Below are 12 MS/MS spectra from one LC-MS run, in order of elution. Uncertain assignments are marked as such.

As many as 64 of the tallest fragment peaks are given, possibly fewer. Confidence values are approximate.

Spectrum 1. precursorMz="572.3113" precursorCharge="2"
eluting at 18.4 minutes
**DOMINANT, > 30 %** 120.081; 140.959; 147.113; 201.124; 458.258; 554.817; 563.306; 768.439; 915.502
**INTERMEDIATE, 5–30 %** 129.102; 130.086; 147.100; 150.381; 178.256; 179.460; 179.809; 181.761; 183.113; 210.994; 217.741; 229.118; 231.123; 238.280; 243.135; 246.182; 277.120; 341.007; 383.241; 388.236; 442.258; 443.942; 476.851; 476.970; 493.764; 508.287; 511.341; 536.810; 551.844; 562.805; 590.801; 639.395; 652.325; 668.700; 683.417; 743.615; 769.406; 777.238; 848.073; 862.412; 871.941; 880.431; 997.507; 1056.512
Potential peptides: {"EVFEQKHVK": "99%"}
Neutral mass: 1142.608 Da; Order not fixed by the main ion series: E1-V2
What each peak is: 201.124 = a2 | 563.306 = precursor-H2O²⁺ | 915.502 = y7 | 458.258 = y7²⁺ | 768.439 = y6 | 120.081 = F immonium | 147.113 = y1 | 639.395 = y5 | 229.118 = b2 | 880.431 = b7-H2O | 129.102 = y1-H2O | 383.241 = y3 | 511.341 = y4 | 997.507 = b8 | 277.120 = internal FE | 130.086 = y1-NH3 | 246.182 = y2

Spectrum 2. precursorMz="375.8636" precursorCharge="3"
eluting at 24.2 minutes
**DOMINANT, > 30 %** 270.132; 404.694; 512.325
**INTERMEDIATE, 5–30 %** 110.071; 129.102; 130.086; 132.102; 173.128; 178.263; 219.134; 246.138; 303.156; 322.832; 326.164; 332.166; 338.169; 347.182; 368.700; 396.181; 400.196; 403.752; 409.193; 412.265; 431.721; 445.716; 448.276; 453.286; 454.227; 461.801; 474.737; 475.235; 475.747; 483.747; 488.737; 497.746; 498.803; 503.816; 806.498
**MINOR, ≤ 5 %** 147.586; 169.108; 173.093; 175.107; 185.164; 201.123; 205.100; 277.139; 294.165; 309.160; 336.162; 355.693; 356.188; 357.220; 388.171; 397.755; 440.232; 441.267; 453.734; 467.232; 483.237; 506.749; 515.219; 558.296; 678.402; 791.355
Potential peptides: {"HRDQRDVSL": "99%"}
Neutral mass: 1124.569 Da; Order not fixed by the main ion series: H1-R2, Q4-R5
What each peak is: 404.694 = b6²⁺ | 132.102 = y1 | 396.181 = b6-NH3²⁺ | 409.193 = b3 | 488.737 = b8-H2O²⁺ | 110.071 = H immonium | 497.746 = b8²⁺ | 338.169 = b5-H2O²⁺ | 454.227 = b7²⁺ | 219.134 = y2 | 400.196 = internal RDQ | 445.716 = b7-NH3²⁺ | 347.182 = b5²⁺ | 201.123 = y2-H2O | 205.100 = b3²⁺ | 277.139 = b2-NH3 | 147.586 = b2²⁺ | 294.165 = b2 | 791.355 = b6-NH3 | 515.219 = internal DQRD

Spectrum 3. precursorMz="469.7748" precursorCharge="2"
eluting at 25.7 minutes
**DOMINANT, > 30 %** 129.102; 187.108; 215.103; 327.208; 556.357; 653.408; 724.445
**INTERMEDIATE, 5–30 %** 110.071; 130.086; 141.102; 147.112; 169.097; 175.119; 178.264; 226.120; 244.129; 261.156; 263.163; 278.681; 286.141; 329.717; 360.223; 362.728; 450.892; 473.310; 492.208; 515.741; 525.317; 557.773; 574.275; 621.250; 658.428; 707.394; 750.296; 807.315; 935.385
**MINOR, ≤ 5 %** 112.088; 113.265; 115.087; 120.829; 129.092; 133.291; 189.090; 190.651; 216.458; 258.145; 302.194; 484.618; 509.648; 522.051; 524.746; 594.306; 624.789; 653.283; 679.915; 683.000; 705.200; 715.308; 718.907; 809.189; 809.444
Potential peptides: {"DVAPPGVRK": "99%"}
Neutral mass: 937.535 Da; Order not fixed by the main ion series: D1-V2, P5-R8
What each peak is: 327.208 = y6²⁺ | 653.408 = y6 | 187.108 = a2 | 556.357 = y5 | 215.103 = b2 | 129.102 = y1-H2O | 724.445 = y7 | 362.728 = y7²⁺ | 278.681 = y5²⁺ | 169.097 = internal AP | 286.141 = b3 | 147.112 = y1 | 130.086 = y1-NH3 | 141.102 = internal AP-CO | 258.145 = a3 | 112.088 = R-NH3 immonium

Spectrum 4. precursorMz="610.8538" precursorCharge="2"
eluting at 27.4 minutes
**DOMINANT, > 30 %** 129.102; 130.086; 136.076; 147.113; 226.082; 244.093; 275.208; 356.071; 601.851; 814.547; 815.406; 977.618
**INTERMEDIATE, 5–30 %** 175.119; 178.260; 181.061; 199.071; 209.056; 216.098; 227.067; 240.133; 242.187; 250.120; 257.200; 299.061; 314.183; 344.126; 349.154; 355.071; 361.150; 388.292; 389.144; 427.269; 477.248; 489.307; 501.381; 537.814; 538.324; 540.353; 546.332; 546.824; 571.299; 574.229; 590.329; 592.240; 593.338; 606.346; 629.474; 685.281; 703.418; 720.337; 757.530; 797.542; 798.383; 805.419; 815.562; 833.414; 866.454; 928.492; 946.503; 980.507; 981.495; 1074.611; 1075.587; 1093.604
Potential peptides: {"ENYGQKIIKK": "99%"}
Neutral mass: 1219.693 Da; Order not fixed by the main ion series: none
What each peak is: 129.102 = y1-H2O | 601.851 = precursor-H2O²⁺ | 814.547 = y7 | 147.113 = y1 | 244.093 = b2 | 275.208 = y2 | 977.618 = y8 | 136.076 = Y immonium | 226.082 = b2-H2O | 130.086 = y1-NH3 | 815.406 = b7-H2O | 946.503 = b8 | 833.414 = b7 | 489.307 = y8²⁺ | 546.332 = y9²⁺ | 501.381 = y4 | 928.492 = b8-H2O | 388.292 = y3 | 389.144 = b3-H2O | 216.098 = a2 | 227.067 = b2-NH3 | 257.200 = y2-H2O | 629.474 = y5 | 757.530 = y6 | 592.240 = b5 | 349.154 = internal YGQ | 477.248 = internal YGQK | 427.269 = internal GQKI | 1074.611 = b9 | 537.814 = y9-NH3²⁺ | 314.183 = internal GQK | 242.187 = internal KI | 805.419 = a7 | 574.229 = b5-H2O | 720.337 = b6

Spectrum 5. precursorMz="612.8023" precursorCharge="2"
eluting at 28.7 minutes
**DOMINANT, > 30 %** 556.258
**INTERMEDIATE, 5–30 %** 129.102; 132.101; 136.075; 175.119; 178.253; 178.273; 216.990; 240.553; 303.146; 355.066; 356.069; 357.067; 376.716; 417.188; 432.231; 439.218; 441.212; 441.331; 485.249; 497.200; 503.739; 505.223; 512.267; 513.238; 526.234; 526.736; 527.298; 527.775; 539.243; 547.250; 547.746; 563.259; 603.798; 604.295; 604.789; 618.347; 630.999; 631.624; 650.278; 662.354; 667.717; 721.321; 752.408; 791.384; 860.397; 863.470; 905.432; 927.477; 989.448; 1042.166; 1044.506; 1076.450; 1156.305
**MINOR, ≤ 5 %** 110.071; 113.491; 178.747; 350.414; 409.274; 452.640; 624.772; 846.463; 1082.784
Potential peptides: {"YRNESARESL": "99%"}
Neutral mass: 1223.590 Da; Order not fixed by the main ion series: Y1-R2
What each peak is: 905.432 = y8 | 136.075 = Y immonium | 604.295 = precursor-NH3²⁺ | 303.146 = b2-NH3 | 603.798 = precursor-H2O²⁺ | 662.354 = y6 | 563.259 = b4 | 989.448 = b8-NH3 | 547.250 = b9²⁺ | 860.397 = b7-NH3 | 503.739 = b8²⁺ | 439.218 = b7²⁺ | 791.384 = y7 | 132.101 = y1 | 721.321 = b6 | 1044.506 = y9-NH3 | 417.188 = b3-NH3 | 650.278 = b5

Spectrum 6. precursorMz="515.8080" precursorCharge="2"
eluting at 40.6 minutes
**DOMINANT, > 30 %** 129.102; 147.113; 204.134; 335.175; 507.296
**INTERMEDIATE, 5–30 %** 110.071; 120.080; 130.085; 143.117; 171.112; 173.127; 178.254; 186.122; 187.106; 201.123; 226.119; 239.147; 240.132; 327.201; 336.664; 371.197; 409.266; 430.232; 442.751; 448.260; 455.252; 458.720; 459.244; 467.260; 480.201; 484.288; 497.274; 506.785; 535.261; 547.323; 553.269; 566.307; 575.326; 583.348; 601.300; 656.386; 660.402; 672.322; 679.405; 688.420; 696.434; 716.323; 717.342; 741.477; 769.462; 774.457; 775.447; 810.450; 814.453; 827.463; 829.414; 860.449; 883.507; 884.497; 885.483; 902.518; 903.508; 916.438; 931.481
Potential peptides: {"KQNLVIMGK": "99%"}
Neutral mass: 1029.601 Da; Order not fixed by the main ion series: none
What each peak is: 129.102 = y1-H2O | 204.134 = y2 | 335.175 = y3 | 147.113 = y1 | 507.296 = precursor-NH3²⁺ | 774.457 = y7 | 902.518 = y8 | 448.260 = y4 | 696.434 = b6 | 583.348 = b5 | 884.497 = b8 | 240.132 = b2-NH3 | 186.122 = y2-H2O | 885.483 = y8-NH3 | 130.085 = y1-NH3 | 187.106 = y2-NH3 | 547.323 = y5 | 327.201 = internal NLV | 484.288 = b4 | 679.405 = b6-NH3 | 442.751 = b8²⁺ | 467.260 = b4-NH3 | 660.402 = y6 | 239.147 = b2-H2O | 810.450 = b7-NH3 | 371.197 = b3

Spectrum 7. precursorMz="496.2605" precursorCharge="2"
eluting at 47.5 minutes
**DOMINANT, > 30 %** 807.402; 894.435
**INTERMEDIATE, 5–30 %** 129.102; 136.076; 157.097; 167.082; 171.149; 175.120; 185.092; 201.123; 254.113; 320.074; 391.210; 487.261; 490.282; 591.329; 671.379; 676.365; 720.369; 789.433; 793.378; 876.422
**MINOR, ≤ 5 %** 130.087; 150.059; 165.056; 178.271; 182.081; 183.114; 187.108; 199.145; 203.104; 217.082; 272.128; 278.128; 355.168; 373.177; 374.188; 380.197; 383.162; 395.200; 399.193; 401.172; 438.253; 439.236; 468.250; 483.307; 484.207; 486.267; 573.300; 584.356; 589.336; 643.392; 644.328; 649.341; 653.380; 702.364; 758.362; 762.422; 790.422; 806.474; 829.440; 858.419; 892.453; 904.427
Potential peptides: {"VVDEKISAM": "80%", "another sequence or form": "20%"}
Neutral mass: 990.506 Da
What each peak is: 171.149 = a2 | 793.378 = y7 | 487.261 = precursor-H2O²⁺ | 199.145 = b2 | 150.059 = y1 | 892.453 = y8

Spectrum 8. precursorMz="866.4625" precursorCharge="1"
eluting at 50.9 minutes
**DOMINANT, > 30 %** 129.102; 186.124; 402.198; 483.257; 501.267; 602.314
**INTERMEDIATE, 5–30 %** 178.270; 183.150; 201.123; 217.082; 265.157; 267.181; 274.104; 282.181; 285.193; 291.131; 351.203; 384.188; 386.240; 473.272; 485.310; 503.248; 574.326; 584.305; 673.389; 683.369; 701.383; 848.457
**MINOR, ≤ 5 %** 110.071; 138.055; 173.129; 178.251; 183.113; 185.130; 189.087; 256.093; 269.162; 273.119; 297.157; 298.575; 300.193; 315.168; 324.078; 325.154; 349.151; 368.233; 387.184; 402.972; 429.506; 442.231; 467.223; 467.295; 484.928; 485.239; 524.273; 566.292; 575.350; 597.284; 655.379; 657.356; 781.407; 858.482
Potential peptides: {"SEGKVTVF": "99%"}
Neutral mass: 865.455 Da; Order not fixed by the main ion series: S1-E2
What each peak is: 501.267 = b5 | 186.124 = internal GK | 483.257 = b5-H2O | 602.314 = b6 | 402.198 = b4 | 683.369 = b7-H2O | 701.383 = b7 | 584.305 = b6-H2O | 473.272 = a5 | 217.082 = b2 | 274.104 = b3 | 384.188 = b4-H2O | 673.389 = a7 | 848.457 = precursor-H2O | 386.240 = internal GKVT | 201.123 = internal VT | 285.193 = internal GKV | 282.181 = internal VTV-H2O | 265.157 = y2 | 297.157 = internal EGK-H2O | 173.129 = internal VT-CO | 189.087 = a2 | 183.113 = internal VT-H2O | 315.168 = internal EGK | 575.350 = y5-H2O | 300.193 = internal VTV

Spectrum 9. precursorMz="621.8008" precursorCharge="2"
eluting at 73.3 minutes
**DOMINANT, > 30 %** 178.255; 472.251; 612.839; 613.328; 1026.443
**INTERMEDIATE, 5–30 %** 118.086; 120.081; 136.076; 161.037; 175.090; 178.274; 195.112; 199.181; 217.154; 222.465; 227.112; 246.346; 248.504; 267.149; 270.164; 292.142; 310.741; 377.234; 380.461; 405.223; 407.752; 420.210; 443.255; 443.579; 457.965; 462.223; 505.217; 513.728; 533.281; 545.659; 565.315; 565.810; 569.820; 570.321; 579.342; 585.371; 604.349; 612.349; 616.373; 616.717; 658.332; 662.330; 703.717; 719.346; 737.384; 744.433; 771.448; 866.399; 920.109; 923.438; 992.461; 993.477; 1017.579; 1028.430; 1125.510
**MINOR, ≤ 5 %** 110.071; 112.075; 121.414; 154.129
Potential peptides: {"PGHLQEGFGCVV": "99%"}
Neutral mass: 1241.587 Da; Order not fixed by the main ion series: P1-H3, F8-G9
What each peak is: 1026.443 = b10 | 923.438 = b9 | 120.081 = F immonium | 719.346 = b7 | 662.330 = b6 | 462.223 = b9²⁺ | 513.728 = b10²⁺ | 217.154 = y2 | 118.086 = y1 | 533.281 = b5 | 292.142 = b3 | 405.223 = b4 | 1125.510 = b11 | 505.217 = b10-NH3²⁺ | 110.071 = H immonium

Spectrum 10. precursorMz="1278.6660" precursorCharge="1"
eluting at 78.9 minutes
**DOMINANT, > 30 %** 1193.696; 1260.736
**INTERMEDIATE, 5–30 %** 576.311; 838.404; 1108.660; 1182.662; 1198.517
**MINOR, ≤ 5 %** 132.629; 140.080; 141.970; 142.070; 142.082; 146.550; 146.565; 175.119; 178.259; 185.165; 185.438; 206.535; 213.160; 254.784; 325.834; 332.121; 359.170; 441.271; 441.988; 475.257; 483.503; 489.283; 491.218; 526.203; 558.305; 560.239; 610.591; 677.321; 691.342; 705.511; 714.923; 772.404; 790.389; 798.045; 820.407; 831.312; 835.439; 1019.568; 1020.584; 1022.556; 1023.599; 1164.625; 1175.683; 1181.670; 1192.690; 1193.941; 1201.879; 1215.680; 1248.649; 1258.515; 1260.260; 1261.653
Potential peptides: {"IVIDFDSINSR": "99%"}
Neutral mass: 1277.659 Da; Order not fixed by the main ion series: I1-V2, I3-D4, I8-S10
What each peak is: 576.311 = y5 | 838.404 = y7 | 1261.653 = precursor-NH3 | 175.119 = y1 | 691.342 = y6 | 213.160 = b2 | 558.305 = y5-H2O | 185.165 = a2 | 489.283 = y4 | 790.389 = b7 | 441.271 = b4

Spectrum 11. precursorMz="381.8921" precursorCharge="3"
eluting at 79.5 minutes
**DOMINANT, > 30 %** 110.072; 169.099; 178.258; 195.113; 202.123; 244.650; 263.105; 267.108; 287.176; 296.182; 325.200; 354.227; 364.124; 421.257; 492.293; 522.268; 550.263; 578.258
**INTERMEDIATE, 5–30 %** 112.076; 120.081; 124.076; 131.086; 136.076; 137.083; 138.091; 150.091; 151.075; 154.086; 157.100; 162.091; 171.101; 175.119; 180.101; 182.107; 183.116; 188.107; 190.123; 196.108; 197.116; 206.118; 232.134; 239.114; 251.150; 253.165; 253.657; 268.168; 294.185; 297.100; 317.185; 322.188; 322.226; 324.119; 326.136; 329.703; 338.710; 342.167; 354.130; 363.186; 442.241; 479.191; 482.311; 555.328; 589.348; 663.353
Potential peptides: {"DGIRLPAVFR": "90%"}
Neutral mass: 1142.654 Da; Order not fixed by the main ion series: D1-R4
What each peak is: 421.257 = y3 | 492.293 = y4 | 120.081 = F immonium | 322.188 = y2 | 589.348 = y5 | 175.119 = y1 | 555.328 = b5 | 442.241 = b4

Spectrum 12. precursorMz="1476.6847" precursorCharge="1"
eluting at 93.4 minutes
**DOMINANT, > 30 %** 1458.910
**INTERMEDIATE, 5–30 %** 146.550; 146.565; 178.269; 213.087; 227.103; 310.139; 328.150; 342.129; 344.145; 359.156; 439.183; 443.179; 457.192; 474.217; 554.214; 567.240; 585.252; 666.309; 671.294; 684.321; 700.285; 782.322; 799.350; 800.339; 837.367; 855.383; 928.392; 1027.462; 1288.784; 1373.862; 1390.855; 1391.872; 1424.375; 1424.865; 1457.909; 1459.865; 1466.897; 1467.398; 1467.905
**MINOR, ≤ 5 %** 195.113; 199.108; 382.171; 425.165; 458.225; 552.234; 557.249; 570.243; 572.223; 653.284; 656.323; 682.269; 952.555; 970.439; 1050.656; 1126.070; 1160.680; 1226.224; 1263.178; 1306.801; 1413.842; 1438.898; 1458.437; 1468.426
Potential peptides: {"DLDPETEQVNGLF": "90%"}
Neutral mass: 1475.677 Da; Order not fixed by the main ion series: D1-D3, P4-E5, N10-F13
What each peak is: 928.392 = b8 | 800.339 = b7 | 1027.462 = b9 | 782.322 = b7-H2O | 671.294 = b6 | 344.145 = b3 | 653.284 = b6-H2O | 570.243 = b5

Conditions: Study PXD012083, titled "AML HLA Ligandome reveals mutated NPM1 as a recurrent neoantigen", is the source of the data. Derived from Homo sapiens. The study profiles HLA class I and class II (HLA-DR) ligandomes of primary acute myeloid leukemia tumor samples and two AML cell lines to look for endogenous neoantigens from recurrent shared mutations such as NPM1. Thirteen patient PBMC samples were each measured three times with complementary acquisition methods on an Orbitrap Elite, and the cell lines were measured on a Fusion Lumos. These are peptides measured without any protease digest. Fragmentation was carried out by HCD.